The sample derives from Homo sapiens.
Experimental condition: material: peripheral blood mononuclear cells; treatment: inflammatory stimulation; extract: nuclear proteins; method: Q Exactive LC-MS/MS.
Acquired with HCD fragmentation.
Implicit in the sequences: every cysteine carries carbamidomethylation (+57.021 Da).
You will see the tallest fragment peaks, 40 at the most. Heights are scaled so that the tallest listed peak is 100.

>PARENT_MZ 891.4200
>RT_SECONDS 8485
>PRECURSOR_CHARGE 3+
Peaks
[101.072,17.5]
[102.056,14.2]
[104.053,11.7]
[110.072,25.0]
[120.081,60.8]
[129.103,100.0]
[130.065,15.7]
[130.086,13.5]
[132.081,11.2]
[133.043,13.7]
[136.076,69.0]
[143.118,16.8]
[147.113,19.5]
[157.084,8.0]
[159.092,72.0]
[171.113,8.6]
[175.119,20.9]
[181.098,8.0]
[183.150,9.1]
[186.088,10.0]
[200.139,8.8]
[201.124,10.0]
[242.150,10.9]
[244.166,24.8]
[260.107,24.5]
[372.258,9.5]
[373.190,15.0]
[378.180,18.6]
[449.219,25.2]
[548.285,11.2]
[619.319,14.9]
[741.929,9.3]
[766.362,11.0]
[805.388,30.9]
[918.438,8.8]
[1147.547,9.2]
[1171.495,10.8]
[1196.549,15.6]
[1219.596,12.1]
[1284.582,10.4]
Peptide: AVNACHLSCSALLQDNIADAVACAK (prob. 0.90)
PTMs: only the fixed ones; Theoretical neutral mass: 2671.2516 Da; Error: -5.0 ppm; Explained intensity: 47%; Taxon: Homo sapiens; Precursor neutral mass: 2671.238 Da; Order not fixed by the main ion series: A1-V2, N3-L7, S8-A11, L13-Q14, D15-I17, A18-D19, C23-A24
Assignments:
m/z 101.072: imm. Q
m/z 110.072: imm. H
m/z 129.103: y1-H2O
m/z 130.086: y1-NH3
m/z 133.043: imm. C(cam)
m/z 143.118: a2
m/z 147.113: y1
m/z 171.113: b2
m/z 200.139: y2-H2O
m/z 201.124: y2-NH3
m/z 242.150: int. AVA
m/z 378.180: y3
m/z 449.219: y4
m/z 548.285: y5
m/z 619.319: y6
m/z 766.362: b7
m/z 805.388: y8
m/z 1147.547: y11
m/z 1171.495: b11
m/z 1284.582: b12